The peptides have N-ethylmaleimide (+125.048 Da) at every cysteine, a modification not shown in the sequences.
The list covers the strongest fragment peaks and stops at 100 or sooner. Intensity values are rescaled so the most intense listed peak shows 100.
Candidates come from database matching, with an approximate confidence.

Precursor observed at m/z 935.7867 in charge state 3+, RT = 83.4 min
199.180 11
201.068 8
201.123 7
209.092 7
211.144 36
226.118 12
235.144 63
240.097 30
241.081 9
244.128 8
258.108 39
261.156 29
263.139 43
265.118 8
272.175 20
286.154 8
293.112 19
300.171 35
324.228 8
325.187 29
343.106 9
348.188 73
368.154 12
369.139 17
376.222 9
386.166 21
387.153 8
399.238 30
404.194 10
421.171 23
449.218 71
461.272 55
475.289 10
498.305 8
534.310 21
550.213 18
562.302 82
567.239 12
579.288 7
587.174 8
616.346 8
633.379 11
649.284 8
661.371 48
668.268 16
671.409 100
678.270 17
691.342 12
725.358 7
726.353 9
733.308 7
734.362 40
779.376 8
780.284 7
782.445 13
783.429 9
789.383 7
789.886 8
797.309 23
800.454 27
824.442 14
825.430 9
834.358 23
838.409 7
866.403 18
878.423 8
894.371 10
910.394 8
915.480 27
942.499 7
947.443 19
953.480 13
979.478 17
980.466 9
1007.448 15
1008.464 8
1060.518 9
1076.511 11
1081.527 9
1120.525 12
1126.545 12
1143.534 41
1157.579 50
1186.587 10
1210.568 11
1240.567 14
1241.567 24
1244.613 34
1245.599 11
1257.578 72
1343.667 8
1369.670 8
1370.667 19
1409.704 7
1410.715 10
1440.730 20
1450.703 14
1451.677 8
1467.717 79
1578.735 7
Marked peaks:
201.123,int LS
211.144,int PL
226.118,int QP
235.144,a2
240.097,int EQ-H2O
244.128,y2-NH3
258.108,int EQ
261.156,y2
263.139,b2
265.118,int YE-CO
272.175,int WL-CO
286.154,int VW
293.112,int YE
300.171,int WL
324.228,int PIL
325.187,int PLN
343.106,int NC
348.188,y3
368.154,int QEQ-H2O
369.139,int EQE-H2O
376.222,int LVY
386.166,int QEQ
387.153,int EQE
399.238,int VWL
421.171,int YEQ
449.218,b3
461.272,y4
498.305,int VWLV
534.310,a4
550.213,int YEQE
562.302,b4
587.174,int NCDE
633.379,a5
661.371,b5
668.268,int PLNCD
671.409,y6
725.358,y12-H2O²⁺
734.362,y12²⁺
782.445,y7-H2O
783.429,y7-NH3
789.383,y13-H2O²⁺
789.886,y13-H2O²⁺ isotope
797.309,int PLNCDE
800.454,y7
824.442,b6
915.480,y8
953.480,b7
1081.527,b8
1143.534,y9
1210.568,b9
1257.578,y10
1370.667,y11
1467.717,y12
1578.735,y13-NH3
Possible sequences:
1. YVWLVYEQEQPLNCDEPILSNK (99%)
Calculated monoisotopic mass: 2804.3367 Da
Precursor error: +0.5 ppm
Explained intensity: 72%
Protein match: Phosphatidylethanolamine-binding protein 1 (Pebp1, P31044)
Location: 120-141
Protein's organism: Rattus norvegicus
Observed mass: 2804.338 Da

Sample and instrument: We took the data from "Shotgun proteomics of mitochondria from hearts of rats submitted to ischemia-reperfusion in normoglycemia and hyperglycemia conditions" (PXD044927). The sample derives from Rattus norvegicus. Experimental condition: material: cardiac mitochondria; treatment: ex vivo ischemia-reperfusion; medium: hyperglycemic Krebs-Henseleit buffer. Protein digestion was performed with trypsin. Mass spectrometer: Q Exactive HF.